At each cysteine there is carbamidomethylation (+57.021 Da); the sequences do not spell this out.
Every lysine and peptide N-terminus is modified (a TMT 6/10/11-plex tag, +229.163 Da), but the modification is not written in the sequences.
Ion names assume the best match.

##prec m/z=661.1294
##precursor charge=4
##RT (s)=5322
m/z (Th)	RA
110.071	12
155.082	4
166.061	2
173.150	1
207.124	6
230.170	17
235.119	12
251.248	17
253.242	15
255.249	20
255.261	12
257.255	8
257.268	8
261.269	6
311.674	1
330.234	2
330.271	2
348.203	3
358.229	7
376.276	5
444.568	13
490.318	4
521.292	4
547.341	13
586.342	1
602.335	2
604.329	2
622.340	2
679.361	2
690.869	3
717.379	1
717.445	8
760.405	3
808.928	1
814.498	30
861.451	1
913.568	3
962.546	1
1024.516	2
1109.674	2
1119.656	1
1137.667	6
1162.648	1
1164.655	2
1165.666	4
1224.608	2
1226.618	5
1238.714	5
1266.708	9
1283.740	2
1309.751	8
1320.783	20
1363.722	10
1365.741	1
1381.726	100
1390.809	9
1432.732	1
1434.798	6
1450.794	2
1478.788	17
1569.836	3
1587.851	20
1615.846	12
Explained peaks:
376.276,y1 +K
490.318,y2 +N
547.341,y3 +G
717.445,y5 +GI
814.498,y6 +P
913.568,y7 +V
358.229,b1 +Q
521.292,b2 +Y
622.340,b3 +T
679.361,b4 +G
1137.667,b6 +TK
1266.708,b7 +E
1381.726,b8 +D
1478.788,b9 +P
1615.846,b10 +H
604.329,b3-18
1119.656,b6-18
1363.722,b8-18
330.234,a1
1109.674,a6
1238.714,a7
1450.794,a9
1587.851,a10
155.082,int(PG)
207.124,int(PH-28)
235.119,int(PH)
348.203,int(PHI)
602.335,int(KED)
110.071,immonium H
230.170,intact tag
Match: QYTGTKEDPHIVPGIGNK
Posterior probability: 0.99
Chemical formula: C110[13C]12H196N27[15N]3O34
Mass error: +1.6 ppm
Backbone bonds with an ion: 15 of 17
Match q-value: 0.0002
Source protein: Cytochrome c oxidase subunit 5B, mitochondrial (A0A3Q2CEI9)
Protein positions: 66-83
Species: Cyprinodon variegatus
Measured neutral mass: 2640.488 Da
Residues whose order the peaks leave open: T5-K6, G14-I15

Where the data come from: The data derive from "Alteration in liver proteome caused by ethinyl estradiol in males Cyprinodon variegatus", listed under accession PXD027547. Organism(s): Cyprinodon variegatus. Enzyme: trypsin. Acquired on LTQ Orbitrap Elite.